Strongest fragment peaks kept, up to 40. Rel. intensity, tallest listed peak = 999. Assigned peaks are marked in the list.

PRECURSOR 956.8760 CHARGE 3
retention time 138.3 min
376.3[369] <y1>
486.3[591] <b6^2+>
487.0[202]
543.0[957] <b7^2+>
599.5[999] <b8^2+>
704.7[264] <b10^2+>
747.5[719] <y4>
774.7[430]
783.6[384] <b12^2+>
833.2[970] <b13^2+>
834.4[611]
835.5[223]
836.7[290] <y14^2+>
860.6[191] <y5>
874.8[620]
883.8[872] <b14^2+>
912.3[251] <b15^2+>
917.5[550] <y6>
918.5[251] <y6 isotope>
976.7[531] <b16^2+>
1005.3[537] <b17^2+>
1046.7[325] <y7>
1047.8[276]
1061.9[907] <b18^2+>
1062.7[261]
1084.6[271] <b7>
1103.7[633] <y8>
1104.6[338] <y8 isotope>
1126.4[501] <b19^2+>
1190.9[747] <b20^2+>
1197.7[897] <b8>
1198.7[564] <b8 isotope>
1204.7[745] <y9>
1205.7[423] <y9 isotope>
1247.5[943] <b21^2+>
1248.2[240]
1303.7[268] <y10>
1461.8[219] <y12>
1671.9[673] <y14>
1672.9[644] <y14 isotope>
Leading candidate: [TMT6plex]-TVEFQHIIPISAVTGEGIEELK[TMT6plex], 0.99
Chemical formula: C125[13C]8H216N28[15N]2O39 | Calculated mass: 2867.6050 Da | Matched intensity: 86% | Cleavages seen: 14 of 21 | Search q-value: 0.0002 | Organism: Homo sapiens | Neutral mass: 2867.606 Da | Order not fixed by the main ion series: T1-H6, P9-I10, S11-A12

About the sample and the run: The sample was sourced from Homo sapiens. Digest: trypsin. Measured on Orbitrap Fusion Lumos (CID). The fragment scans are low resolution (about ±0.5 m/z).